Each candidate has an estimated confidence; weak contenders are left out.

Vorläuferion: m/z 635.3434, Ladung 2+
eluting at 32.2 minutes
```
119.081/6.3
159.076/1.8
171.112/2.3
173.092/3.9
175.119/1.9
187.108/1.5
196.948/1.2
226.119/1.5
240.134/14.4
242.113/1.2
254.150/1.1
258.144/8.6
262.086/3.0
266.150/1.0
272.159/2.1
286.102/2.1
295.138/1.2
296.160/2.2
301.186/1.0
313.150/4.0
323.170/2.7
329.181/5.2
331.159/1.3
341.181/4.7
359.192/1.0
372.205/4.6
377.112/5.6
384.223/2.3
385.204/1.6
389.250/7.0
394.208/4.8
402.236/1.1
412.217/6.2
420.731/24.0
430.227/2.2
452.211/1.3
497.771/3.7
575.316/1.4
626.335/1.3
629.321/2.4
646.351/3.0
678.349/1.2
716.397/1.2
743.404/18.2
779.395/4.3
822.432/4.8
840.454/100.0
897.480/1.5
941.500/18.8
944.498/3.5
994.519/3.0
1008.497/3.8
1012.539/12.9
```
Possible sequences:
  ASVATPPAADITR, very high
Modifications: none
Molecular formula: C54H92N16O19
Monoisotopic mass: 1268.6725 Da
Mass error: -0.2 ppm
Matched intensity: 80%
Cleavages seen: 10 of 12
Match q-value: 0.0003
From protein: Large ribosomal subunit protein uL4m (SMACR_07045, A0A8S9A1H0)
Order not shown by the fragments: A1-S2, A9-D10
Ions assigned:
840.454 y8
420.731 y8^2
941.500 y9
743.404 y7
240.134 b3-H2O
1012.539 y10
258.144 b3
389.250 y3
412.217 b5-H2O
329.181 b4
372.205 y7^2
173.092 int. AT
497.771 y10-H2O^2
994.519 b11
646.351 y6
629.321 y6-NH3
171.112 int. VA
430.227 b5
296.160 int. TPP
272.159 int. VAT
175.119 y1
159.076 b2
187.108 int. SV
575.316 y5
452.211 int. PPAAD
626.335 precursor-H2O^2
254.150 int. VAT-H2O
402.236 a5
266.150 int. PPA
359.192 int. SVAT
301.186 a4

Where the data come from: The sample was sourced from Sordaria macrospora. Sample conditions: strain: R19027 (wild type); genotype: wild type; genome: PRJNA391581; material: mycelium; time: 7 days; medium: BMM liquid medium; method: trypsin digestion, pH 8. Enzyme used for proteolysis: trypsin.